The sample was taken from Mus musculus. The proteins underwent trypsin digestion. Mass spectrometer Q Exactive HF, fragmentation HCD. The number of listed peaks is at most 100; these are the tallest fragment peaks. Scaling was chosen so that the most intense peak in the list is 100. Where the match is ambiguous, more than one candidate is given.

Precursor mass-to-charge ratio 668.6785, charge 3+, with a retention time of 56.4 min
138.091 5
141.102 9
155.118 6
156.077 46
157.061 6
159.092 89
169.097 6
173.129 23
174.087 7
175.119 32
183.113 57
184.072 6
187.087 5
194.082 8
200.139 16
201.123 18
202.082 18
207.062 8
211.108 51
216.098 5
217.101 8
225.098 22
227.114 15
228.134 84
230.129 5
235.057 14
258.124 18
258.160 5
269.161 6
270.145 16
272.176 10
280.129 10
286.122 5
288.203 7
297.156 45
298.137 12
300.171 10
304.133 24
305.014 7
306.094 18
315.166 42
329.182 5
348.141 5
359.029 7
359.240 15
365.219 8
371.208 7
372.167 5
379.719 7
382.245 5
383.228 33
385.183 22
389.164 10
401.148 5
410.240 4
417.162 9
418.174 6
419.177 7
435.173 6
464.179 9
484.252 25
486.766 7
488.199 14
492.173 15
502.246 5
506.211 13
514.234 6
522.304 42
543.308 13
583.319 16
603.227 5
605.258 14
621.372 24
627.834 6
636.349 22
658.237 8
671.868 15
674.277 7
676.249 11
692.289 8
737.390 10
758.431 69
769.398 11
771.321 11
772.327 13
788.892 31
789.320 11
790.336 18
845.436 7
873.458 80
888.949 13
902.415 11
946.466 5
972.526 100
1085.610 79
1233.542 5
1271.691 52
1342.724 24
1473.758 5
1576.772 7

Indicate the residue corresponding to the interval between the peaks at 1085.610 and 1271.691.
The residue mass of tryptophan (W) is 186.079, which matches the gap of 186.081.

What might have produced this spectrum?
1. LNSLCMAWLVDHVYAIR (firm, 99%)

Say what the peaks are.
159.09 Imm-W | 173.13 int SL-CO | 174.09 int NS-CO | 175.12 y1 | 183.11 int SL-H2O | 184.07 int NS-H2O | 200.14 a2 | 201.12 int SL | 202.08 int NS | 207.06 int CM-CO | 211.11 b2-NH3 | 217.10 int LC | 228.13 b2 | 230.13 int AW-CO | 235.06 int CM | 258.12 int AW | 272.18 int WL-CO | 286.12 int SLC-H2O | 288.20 y2 | 297.16 b3-H2O | 298.14 b3-NH3 | 300.17 int WL | 304.13 int SLC | 306.09 int CMA | 315.17 b3 | 348.14 int LCM | 359.24 y3 | 371.21 y6-NH3²⁺ | 379.72 y6²⁺ | 389.16 int MAW | 410.24 b4-H2O | 418.17 int NSLC | 419.18 int LCMA | 435.17 int SLCM | 486.77 y8²⁺ | 492.17 int CMAW | 502.25 int MAWL | 514.23 b5-NH3 | 522.30 y4 | 543.31 y9²⁺ | 621.37 y5 | 627.83 y10-NH3²⁺ | 636.35 y10²⁺ | 671.87 y11²⁺ | 737.39 y12²⁺ | 758.43 y6 | 788.89 y13²⁺ | 845.44 y14²⁺ | 873.46 y7 | 888.95 y15²⁺ | 972.53 y8 | 1085.61 y9 | 1271.69 y10 | 1342.72 y11 | 1473.76 y12 | 1576.77 y13

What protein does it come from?
Serine/threonine-protein phosphatase 2A 65 kDa regulatory subunit A alpha isoform (Ppp2r1a, Q76MZ3), residues 443 to 459; number of other genes with the same peptide: 1.

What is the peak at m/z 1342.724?
The peak at m/z 1342.724 is y11: the last 11 residues (AWLVDHVYAIR), charge 1+.